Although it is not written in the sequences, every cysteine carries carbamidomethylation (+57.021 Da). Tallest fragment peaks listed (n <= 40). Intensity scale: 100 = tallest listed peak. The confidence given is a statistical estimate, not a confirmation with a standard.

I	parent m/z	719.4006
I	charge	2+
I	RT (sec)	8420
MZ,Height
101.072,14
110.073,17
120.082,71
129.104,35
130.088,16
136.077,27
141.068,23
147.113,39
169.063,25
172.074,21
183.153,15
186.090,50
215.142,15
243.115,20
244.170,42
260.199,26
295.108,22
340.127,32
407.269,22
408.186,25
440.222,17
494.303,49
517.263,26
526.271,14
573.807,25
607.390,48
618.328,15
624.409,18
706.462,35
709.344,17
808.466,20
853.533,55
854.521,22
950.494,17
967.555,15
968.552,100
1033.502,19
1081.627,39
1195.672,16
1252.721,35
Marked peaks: {"147.113": "y1+ +K", "260.199": "y2+ +L", "407.269": "y3+ +F", "494.303": "y4+ +S", "607.390": "y5+ +L", "706.462": "y6+ +V", "853.533": "y7+ +F", "968.552": "y8+ +D", "1081.627": "y9+ +L", "1195.672": "y10+ +N", "1252.721": "y11+ +G", "186.090": "b2+ +AN", "243.115": "b3+ +G", "129.104": "y1-H2O+", "130.088": "y1-NH3+", "618.328": "y11-NH3++", "169.063": "b2-NH3+", "340.127": "b4-NH3+", "172.074": "NG internal", "120.082": "immonium F"}
Interpretation: ANGNLDFVLSFLK (confidence 99%)
Chemical formula: C67H104N16O19 | Monoisotopic mass: 1436.7664 Da | Bond coverage: 11 of 12 | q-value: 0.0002 | Cleavage: one end was not made by the enzyme

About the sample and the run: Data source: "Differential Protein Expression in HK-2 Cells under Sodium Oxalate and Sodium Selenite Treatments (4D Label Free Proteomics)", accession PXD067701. The sample derives from Homo sapiens. The sample: strain: HK-2; material: cells. The digesting enzyme was trypsin. Instrument = Q Exactive; fragmentation = HCD.